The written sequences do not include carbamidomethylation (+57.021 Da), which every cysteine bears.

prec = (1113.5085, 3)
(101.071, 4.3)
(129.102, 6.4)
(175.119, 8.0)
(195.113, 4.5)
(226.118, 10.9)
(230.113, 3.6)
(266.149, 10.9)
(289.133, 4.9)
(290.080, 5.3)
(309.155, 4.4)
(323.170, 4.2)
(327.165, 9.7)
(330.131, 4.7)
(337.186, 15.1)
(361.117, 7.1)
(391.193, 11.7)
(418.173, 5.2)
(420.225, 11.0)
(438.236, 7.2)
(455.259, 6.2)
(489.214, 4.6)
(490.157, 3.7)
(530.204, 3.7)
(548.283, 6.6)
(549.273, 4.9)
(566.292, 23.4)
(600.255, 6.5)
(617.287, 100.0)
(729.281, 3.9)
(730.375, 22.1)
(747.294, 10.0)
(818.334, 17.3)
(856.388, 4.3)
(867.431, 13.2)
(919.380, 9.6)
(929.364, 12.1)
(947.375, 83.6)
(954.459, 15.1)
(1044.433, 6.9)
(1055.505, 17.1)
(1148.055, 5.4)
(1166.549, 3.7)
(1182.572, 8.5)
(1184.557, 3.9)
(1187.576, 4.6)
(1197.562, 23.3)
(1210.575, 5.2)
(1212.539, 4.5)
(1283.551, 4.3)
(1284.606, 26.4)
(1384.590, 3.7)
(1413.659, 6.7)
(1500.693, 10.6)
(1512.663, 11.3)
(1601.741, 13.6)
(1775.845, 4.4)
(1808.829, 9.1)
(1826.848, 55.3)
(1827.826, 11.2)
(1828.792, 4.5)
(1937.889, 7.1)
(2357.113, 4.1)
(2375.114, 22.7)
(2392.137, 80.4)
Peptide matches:
1. KCEAEEAEPPAATQPQTSETQTSHLPESER (0.99)
Elemental formula: C136H216N40O56S
Calculated monoisotopic mass: 3337.5005 Da
Mass error: +1.0 ppm
Matched intensity: 86%
Backbone bonds with an ion: 21 of 29
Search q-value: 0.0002
Order not fixed by the main ion series: K1-C2, P10-A12, P15-Q16, T20-Q21, P26-E27, S28-E29
Assigned peaks:
(101.071, 4.3) "imm. Q"
(129.102, 6.4) "unassigned"
(175.119, 8.0) "y1"
(195.113, 4.5) "int(PP)"
(226.118, 10.9) "int(QP)"
(230.113, 3.6) "int(TQ)"
(266.149, 10.9) "int(PPA)"
(289.133, 4.9) "b2"
(290.080, 5.3) "int(CE)"
(309.155, 4.4) "int(TQP-H2O)"
(323.170, 4.2) "unassigned"
(327.165, 9.7) "int(TQP)"
(330.131, 4.7) "int(EAE)"
(337.186, 15.1) "int(PPAA)"
(361.117, 7.1) "int(CEA)"
(391.193, 11.7) "y3"
(418.173, 5.2) "b3"
(420.225, 11.0) "unassigned"
(438.236, 7.2) "int(PPAAT)"
(455.259, 6.2) "unassigned"
(489.214, 4.6) "b4"
(490.157, 3.7) "int(CEAE)"
(530.204, 3.7) "unassigned"
(548.283, 6.6) "unassigned"
(549.273, 4.9) "unassigned"
(566.292, 23.4) "int(PPAATQ)"
(600.255, 6.5) "unassigned"
(617.287, 100.0) "y5"
(729.281, 3.9) "b6-H2O"
(730.375, 22.1) "y6"
(747.294, 10.0) "b6"
(818.334, 17.3) "b7"
(856.388, 4.3) "y15-H2O++"
(867.431, 13.2) "y7"
(919.380, 9.6) "a8"
(929.364, 12.1) "b8-H2O"
(947.375, 83.6) "b8"
(954.459, 15.1) "y8"
(1044.433, 6.9) "b9"
(1055.505, 17.1) "y9"
(1148.055, 5.4) "y21++"
(1166.549, 3.7) "y10-NH3"
(1182.572, 8.5) "unassigned"
(1184.557, 3.9) "unassigned"
(1187.576, 4.6) "y22-H2O++"
(1197.562, 23.3) "unassigned"
(1210.575, 5.2) "unassigned"
(1212.539, 4.5) "unassigned"
(1283.551, 4.3) "b12"
(1284.606, 26.4) "y11"
(1384.590, 3.7) "b13"
(1413.659, 6.7) "y12"
(1500.693, 10.6) "y13"
(1512.663, 11.3) "b14"
(1601.741, 13.6) "y14"
(1775.845, 4.4) "unassigned"
(1808.829, 9.1) "y16-H2O"
(1826.848, 55.3) "y16"
(1827.826, 11.2) "unassigned"
(1828.792, 4.5) "unassigned"
(1937.889, 7.1) "y17-NH3"
(2357.113, 4.1) "unassigned"
(2375.114, 22.7) "y22-NH3"
(2392.137, 80.4) "y22"

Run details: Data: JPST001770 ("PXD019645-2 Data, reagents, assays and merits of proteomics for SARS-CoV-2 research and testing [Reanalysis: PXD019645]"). The digestion used trypsin. The peptides were measured on Orbitrap Fusion Lumos.